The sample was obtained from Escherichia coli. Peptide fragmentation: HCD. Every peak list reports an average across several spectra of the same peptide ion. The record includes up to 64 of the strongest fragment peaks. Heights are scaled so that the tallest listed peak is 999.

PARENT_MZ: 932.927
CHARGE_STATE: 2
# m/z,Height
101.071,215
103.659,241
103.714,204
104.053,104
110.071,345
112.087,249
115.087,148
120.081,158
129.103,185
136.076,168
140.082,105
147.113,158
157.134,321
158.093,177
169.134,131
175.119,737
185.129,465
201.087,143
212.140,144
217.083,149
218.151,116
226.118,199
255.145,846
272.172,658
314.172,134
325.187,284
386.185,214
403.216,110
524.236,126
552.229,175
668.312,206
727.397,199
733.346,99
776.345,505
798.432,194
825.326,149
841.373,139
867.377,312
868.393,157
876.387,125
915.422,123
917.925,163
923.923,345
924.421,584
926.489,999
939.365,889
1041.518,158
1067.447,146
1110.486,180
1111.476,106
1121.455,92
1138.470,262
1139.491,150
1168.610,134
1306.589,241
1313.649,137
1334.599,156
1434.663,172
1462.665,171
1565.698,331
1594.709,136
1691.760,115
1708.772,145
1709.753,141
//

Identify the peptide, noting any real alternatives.
LAESEASNDQAPVQMPR and a sodium ion in place of a proton (+21.982 Da), position not fixed by the fragments (prob. 0.99)

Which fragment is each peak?
175.119  y1
272.172  y2
403.216  y3
727.397  y6
798.432  y7
926.489  y8
1041.518  y9
1313.649  y12
776.345  y14++
876.387  y16++
185.129  b2
314.172  b3
552.229  b5
939.365  b9
1067.447  b10
1138.470  b11
1334.599  b13
1462.665  b14
158.093  y1-NH3
255.145  y2-NH3
386.185  y3-NH3
867.377  y16-H2O++
1121.455  b11-NH3
157.134  a2
524.236  a5
1306.589  a13
1434.663  a14
923.923  precursor-H2O++
924.421  precursor-NH3++
201.087  int(AE)
217.083  int(ES)
325.187  int(PVQ)
101.071  imm Q
104.053  imm M
112.087  imm R-NH3
1139.491  b11 iso1

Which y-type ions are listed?
y1, y2, y3, y6, y7, y8, y9, y12, y14 and y16.